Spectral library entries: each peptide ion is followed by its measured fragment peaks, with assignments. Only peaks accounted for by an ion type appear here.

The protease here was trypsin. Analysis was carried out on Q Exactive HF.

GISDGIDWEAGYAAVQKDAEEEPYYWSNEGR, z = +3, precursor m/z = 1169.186
136.076 | 211 (Imm-Y)
143.118 | 899 (a2)
158.092 | 78 (y1-NH3)
159.092 | 170 (Imm-W)
171.113 | 405 (b2)
175.119 | 116 (y1)
203.066 | 125 (int(SD))
228.134 | 149 (int(VQ))
232.140 | 193 (y2)
233.128 | 102 (int(PY-CO))
240.134 | 196 (b3-H2O)
257.162 | 92 (int(QK))
258.144 | 163 (b3)
260.086 | 245 (int(SDG))
261.123 | 95 (int(PY))
274.116 | 124 (int(WS))
286.139 | 109 (int(DGI))
292.130 | 152 (int(AGY))
302.114 | 153 (int(DW))
345.175 | 173 (a4)
355.161 | 192 (b4-H2O)
361.186 | 92 (y3)
363.166 | 204 (int(AGYA))
373.173 | 109 (b4)
401.166 | 88 (int(DGID))
402.199 | 91 (a5)
412.182 | 166 (b5-H2O)
430.193 | 161 (b5)
475.225 | 122 (y4)
525.266 | 146 (b6-H2O)
545.234 | 81 (y5-NH3)
562.258 | 459 (y5)
731.302 | 110 (y6-NH3)
748.335 | 542 (y6)
911.393 | 386 (y7)
1074.456 | 103 (y8)
1171.516 | 999 (y9)
1300.550 | 199 (y10)
1429.590 | 165 (y11)
1558.622 | 123 (y12)
1629.650 | 199 (y13)
1744.686 | 150 (y14)
1872.774 | 112 (y15)
2000.841 | 136 (y16)
Match confidence: 0.99